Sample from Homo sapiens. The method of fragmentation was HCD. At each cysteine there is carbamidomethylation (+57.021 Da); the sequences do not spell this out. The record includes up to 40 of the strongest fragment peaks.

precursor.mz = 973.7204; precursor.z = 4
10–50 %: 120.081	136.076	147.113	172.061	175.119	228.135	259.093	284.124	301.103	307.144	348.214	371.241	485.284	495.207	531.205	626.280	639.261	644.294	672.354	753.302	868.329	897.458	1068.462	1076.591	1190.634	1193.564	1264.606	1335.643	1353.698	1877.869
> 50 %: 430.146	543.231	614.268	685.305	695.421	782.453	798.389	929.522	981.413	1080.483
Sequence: [Acetyl]-QSTTGHCVHMRGLPYKATENDIYNFFSPLNPVR
Confidence in the match: 0.90
Molecular formula: C172H259N49O51S2; Mass error: -2.5 ppm; Intensity explained: 33%; Bonds covered: 9 of 32; Taxon: Homo sapiens; Observed mass: 3890.852 Da
Fragment annotation:
mz,ion
120.081,imm F
136.076,imm Y
175.119,y1+
348.214,y6++
371.241,y3+
485.284,y4+
695.421,y6+
782.453,y7+
929.522,y8+
1076.591,y9+
1190.634,y10+
1353.698,y11+